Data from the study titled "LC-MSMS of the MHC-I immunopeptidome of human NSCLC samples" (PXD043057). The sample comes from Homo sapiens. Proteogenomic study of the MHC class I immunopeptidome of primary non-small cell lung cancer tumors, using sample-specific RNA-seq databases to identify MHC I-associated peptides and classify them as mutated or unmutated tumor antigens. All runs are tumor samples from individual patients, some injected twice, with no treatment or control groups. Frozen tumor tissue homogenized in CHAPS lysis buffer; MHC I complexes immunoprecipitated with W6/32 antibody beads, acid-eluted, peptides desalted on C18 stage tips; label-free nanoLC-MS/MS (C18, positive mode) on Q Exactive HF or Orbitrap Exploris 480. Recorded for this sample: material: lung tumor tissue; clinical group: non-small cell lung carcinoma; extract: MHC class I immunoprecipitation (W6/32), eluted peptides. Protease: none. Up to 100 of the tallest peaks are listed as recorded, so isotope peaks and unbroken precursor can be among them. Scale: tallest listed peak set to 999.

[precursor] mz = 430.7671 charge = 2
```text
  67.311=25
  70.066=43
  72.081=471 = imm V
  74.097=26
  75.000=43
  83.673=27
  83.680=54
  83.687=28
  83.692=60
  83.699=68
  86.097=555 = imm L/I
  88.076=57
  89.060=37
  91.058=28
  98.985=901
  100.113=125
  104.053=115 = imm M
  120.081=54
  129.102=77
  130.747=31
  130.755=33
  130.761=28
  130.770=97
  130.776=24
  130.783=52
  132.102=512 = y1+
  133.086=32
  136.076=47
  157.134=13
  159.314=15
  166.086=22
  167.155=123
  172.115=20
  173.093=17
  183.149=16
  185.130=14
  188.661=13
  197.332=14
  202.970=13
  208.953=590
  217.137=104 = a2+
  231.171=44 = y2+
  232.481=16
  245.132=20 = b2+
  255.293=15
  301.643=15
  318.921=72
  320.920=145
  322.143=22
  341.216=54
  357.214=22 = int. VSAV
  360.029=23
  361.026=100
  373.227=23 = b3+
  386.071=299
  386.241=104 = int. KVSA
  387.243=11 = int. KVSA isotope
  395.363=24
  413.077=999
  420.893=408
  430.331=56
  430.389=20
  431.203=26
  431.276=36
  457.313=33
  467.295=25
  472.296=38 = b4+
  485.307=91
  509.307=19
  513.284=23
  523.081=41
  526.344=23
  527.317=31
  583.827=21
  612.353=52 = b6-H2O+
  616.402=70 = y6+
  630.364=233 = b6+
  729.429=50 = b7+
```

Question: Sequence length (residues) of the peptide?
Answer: It has 8 residues.

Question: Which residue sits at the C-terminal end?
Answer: Leucine or isoleucine, L/I.

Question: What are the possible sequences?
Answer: MLKVSAVL [95%]

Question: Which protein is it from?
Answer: Testican-3 (SPOCK3, Q9BQ16), residues 1 to 8.